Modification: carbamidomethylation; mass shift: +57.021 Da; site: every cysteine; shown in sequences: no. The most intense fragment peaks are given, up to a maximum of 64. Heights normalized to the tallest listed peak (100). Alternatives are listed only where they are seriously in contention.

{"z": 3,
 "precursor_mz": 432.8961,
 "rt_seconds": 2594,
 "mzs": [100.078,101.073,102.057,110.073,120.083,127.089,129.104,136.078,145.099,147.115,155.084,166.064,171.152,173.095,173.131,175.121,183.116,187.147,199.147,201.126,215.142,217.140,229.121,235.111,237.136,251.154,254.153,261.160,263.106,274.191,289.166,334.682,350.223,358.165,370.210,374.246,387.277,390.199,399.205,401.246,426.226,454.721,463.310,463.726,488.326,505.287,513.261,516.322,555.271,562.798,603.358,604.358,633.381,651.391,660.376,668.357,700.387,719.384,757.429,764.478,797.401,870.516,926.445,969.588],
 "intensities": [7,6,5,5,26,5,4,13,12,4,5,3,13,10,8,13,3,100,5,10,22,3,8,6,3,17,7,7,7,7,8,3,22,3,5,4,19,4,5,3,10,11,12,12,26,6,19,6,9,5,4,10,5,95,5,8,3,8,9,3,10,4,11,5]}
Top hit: ATVVEELEHGGR
Probability: 99%
PTMs: none
Explained intensity: 24%
Source protein: S-adenosylmethionine:tRNA ribosyltransferase-isomerase (queA, A0AAW8RC43)
Position in protein: 118-129
Organism: Carnobacterium divergens
Residues whose order the peaks leave open: A1-T2
Matched peaks:
513.261	y9^2+
175.121	y1
145.099	a2
463.726	y8^2+
926.445	y8
454.721	y8-H2O^2+
426.226	y4
173.095	b2
797.401	y7
555.271	y5
668.357	y6
289.166	y3
254.153	b3-H2O
110.073	immonium H
399.205	y7^2+
102.057	immonium E
562.798	y10^2+
155.084	b2-H2O
390.199	y7-H2O^2+
334.682	y6^2+
358.165	internal VEE
Probable second peptide in the scan: FDVMINK (2+, m/z 433.73): y1 147.115, y2 261.160, b2 263.106, y3 374.246, y4 505.287, y5 604.358, y6 719.384

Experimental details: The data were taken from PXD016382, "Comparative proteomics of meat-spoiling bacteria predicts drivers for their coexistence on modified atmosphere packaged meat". Sample conditions: material: bacterial cells; medium: meat simulation medium; time: exponential growth phase. Proteolysis was carried out with trypsin. The peptide ions were fragmented by HCD; the mass spectrometer was Q Exactive HF-X.